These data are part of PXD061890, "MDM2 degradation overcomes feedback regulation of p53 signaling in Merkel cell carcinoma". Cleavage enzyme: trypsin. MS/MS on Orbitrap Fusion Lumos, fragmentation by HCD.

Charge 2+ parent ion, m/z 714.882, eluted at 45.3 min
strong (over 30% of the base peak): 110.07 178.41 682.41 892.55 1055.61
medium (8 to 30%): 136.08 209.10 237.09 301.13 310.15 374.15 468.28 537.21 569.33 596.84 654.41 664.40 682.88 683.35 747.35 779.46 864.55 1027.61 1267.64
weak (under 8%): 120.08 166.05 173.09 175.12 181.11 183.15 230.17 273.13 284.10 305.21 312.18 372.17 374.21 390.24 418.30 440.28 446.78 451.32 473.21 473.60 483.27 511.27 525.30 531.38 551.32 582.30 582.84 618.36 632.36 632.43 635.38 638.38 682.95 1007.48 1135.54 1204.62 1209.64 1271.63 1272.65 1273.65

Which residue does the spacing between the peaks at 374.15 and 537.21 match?
The gap comes to 163.06. The residue that fits is tyrosine (Y), residue mass 163.06.

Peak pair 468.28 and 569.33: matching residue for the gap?
The match is threonine (T): gap 101.05, residue mass 101.05.

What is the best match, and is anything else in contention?
[TMTpro]-YTLPLYHAM[Oxidation] (confidence 99%)

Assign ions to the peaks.
682.41 b3
892.55 b5
110.07 imm. H
1055.61 b6
374.15 y3
136.08 imm. Y
569.33 b2
209.10 HA internal
1027.61 a6
310.15 y3-CH4SO
468.28 b1
301.13 YH internal
664.40 b3-H2O
864.55 a5
596.84 b7++
747.35 y6
654.41 a3
683.35 y6-CH4SO
537.21 y4
237.09 y2
779.46 b4
682.88 p-CH4SO++
273.13 YH-CO internal
305.21 intact tag
181.11 HA-CO internal
440.28 a1
551.32 b2-H2O
372.17 YHA internal
511.27 PLYH internal
473.21 y4-CH4SO
632.36 b8++
582.30 PLYHA internal
374.21 PLY internal
173.09 y2-CH4SO
166.05 y1

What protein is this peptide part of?
Aminopeptidase B (RNPEP, Q9H4A4), residues 603 to 611.

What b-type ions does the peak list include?
b1, b2, b3, b4, b5, b6, b7 and b8.